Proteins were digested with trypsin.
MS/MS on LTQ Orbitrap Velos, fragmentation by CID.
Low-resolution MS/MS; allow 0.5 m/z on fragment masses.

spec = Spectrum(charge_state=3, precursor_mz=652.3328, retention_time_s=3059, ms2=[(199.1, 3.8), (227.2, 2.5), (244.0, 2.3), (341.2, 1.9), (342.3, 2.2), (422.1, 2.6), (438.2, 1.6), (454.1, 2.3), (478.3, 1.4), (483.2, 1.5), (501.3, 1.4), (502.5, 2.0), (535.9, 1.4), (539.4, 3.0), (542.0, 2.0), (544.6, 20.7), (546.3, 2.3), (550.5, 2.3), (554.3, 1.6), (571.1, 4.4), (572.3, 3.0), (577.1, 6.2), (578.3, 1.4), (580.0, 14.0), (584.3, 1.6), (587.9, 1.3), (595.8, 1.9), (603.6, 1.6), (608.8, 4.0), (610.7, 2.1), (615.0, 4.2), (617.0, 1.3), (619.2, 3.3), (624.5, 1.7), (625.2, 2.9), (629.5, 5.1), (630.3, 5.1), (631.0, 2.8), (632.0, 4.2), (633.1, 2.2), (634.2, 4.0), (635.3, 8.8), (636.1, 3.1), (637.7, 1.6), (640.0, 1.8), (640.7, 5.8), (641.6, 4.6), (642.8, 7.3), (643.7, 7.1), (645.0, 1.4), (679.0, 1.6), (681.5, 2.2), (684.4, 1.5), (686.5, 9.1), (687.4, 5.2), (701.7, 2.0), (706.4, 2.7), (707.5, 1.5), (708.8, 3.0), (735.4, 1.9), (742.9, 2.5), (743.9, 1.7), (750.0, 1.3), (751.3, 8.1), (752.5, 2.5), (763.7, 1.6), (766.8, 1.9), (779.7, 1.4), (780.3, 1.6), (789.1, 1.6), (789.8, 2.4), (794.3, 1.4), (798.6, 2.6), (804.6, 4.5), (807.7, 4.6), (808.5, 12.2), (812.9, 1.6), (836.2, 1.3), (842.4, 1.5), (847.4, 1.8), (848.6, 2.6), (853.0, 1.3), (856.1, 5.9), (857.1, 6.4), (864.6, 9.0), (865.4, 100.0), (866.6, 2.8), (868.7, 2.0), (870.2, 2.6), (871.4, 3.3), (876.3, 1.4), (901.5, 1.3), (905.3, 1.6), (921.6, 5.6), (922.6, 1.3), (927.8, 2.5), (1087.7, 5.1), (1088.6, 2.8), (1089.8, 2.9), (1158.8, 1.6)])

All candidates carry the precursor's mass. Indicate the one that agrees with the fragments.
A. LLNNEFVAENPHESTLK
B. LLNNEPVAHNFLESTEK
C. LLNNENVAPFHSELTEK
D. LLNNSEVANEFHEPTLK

Answer C: LLNNENVAPFHSELTEK.

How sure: almost certain, 99%
Ion assignments:
ion	m/z
y6	706.4
y9^2	544.6
y10^2	580.0
y11^2	629.5
y12^2	686.5
y13^2	751.3
y15^2	865.4
y16^2	921.6
b2	227.2
a2	199.1
y6 isotope	707.5